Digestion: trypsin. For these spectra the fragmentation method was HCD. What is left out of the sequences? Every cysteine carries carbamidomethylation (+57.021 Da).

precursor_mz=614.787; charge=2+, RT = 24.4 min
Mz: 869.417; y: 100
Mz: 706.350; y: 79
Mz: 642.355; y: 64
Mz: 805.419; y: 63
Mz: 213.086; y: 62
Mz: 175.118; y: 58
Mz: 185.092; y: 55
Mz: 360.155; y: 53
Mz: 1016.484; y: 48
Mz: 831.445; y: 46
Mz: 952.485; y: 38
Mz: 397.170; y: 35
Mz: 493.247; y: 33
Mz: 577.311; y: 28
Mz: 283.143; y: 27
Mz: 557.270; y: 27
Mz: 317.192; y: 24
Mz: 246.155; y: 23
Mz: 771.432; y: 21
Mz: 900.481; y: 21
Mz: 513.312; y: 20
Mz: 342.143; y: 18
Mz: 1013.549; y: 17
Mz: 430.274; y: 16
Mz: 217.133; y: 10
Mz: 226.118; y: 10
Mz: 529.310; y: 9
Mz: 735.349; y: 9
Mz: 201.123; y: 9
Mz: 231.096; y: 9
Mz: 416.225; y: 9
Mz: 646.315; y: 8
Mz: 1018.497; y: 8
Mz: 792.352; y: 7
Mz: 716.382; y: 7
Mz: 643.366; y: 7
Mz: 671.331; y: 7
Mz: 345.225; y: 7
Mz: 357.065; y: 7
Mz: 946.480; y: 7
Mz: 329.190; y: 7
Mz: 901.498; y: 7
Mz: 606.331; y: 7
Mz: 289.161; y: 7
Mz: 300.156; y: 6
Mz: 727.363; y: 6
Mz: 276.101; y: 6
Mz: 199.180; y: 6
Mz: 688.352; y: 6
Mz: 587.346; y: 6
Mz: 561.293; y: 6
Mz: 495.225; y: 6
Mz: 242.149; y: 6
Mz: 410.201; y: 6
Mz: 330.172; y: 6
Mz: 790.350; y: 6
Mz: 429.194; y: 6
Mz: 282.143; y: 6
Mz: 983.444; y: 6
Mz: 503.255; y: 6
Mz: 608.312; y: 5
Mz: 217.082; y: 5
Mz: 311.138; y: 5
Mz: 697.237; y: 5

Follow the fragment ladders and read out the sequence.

Precursor m/z = 614.787, charge = 2+, neutral mass = 1227.559 Da.

In the y series, reading runs from the C-terminus and begins at water plus a proton (19.018):
y1 175.118: +156.100 = R
y2 246.155: +71.037 = A
y3 317.192: +71.037 = A
y4 430.274: +113.082 = L/I
y5 577.311: +147.037 = M(+15.99)
y6 706.350: +129.039 = E
y7 869.417: +163.067 = Y
y8 1016.484: +147.067 = F
From the end of the y ladder to the whole peptide (MH+): 212.08 = perhaps D + P (order unknown)

Reading from the N-terminal end, the b series starts at a proton (1.007):
b2 213.086: +212.079 = perhaps D + P (order unknown)
b3 360.155: +147.069 = F

These singly charged ions give only part of the sequence: [212.079 Da]FYEM[+15.9949]LAAR. Each L may be isoleucine.

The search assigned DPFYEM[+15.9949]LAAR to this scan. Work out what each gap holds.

DP accounts for the 212.079 gap (calc. 212.080).
The peptide's calculated mass is 1227.559 Da.

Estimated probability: 99%
Fragment ions: 869.417 y7 | 706.350 y6 | 642.355 y6-CH4SO | 805.419 y7-CH4SO | 213.086 b2 | 175.118 y1 | 185.092 a2 | 360.155 b3 | 1016.484 y8 | 952.485 y8-CH4SO | 577.311 y5 | 283.143 internal FY-CO | 557.270 y9^2+ | 317.192 y3 | 246.155 y2 | 513.312 y5-CH4SO | 342.143 b3-H2O | 430.274 y4 | 289.161 y5^2+ | 311.138 internal FY